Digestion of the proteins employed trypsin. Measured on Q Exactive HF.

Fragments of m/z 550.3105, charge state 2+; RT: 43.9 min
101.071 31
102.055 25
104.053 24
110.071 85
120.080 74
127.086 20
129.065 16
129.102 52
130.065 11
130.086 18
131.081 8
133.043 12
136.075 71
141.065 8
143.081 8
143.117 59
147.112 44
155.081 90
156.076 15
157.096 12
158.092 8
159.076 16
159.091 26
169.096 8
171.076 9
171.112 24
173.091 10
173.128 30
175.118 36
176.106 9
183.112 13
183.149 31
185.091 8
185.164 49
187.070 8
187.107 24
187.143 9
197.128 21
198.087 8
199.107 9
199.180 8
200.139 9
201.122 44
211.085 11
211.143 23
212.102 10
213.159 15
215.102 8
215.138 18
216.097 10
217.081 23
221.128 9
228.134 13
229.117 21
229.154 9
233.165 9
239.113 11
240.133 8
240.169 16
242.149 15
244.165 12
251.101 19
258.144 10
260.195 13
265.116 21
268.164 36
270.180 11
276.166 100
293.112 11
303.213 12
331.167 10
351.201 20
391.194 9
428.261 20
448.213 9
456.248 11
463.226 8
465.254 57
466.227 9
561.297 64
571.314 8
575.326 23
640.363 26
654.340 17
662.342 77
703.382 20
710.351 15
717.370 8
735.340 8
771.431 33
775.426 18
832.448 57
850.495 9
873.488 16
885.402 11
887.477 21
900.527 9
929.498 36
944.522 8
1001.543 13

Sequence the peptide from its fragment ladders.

Precursor at m/z 550.3105 and 2+, hence neutral mass 1098.606 Da.

y ladder (C-terminus first), start = water + proton (19.018):
y1 175.118: +156.100 = R
y2 276.166: +101.048 = T
y3 391.194: +115.028 = D
y5 561.297: +170.103 = maybe A + V, or G + L/I; order not shown
y6 662.342: +101.045 = T
y7 775.426: +113.084 = L/I
y8 832.448: +57.022 = G
y9 929.498: +97.050 = P
How far from the last y ion to MH+? 170.12 = maybe A + V, or G + L/I; order not shown

b series, reading in from the N-terminus, initial value a proton (1.007):
b2 171.112: +170.105 = maybe A + V, or G + L/I; order not shown
b3 268.164: +97.052 = P

These singly charged ions give only part of the sequence: <gap 170.105>PGLT<gap 170.103>DTR. Mass does not tell L from I, so L stands for either.

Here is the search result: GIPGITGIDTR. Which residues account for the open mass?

Gap 170.105 -> GI (170.106)
Gap 170.103 -> GI (170.106)
Peptide mass: 1098.603 Da (calculated).

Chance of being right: 0.99
Interpreted peaks: 143.117 -> a2, 158.092 -> y1-NH3, 171.112 -> b2, 175.118 -> y1, 240.169 -> a3, 268.164 -> b3, 276.166 -> y2, 391.194 -> y3, 456.248 -> y9-H2O++, 465.254 -> y9++, 561.297 -> y5, 662.342 -> y6, 775.426 -> y7, 832.448 -> y8, 929.498 -> y9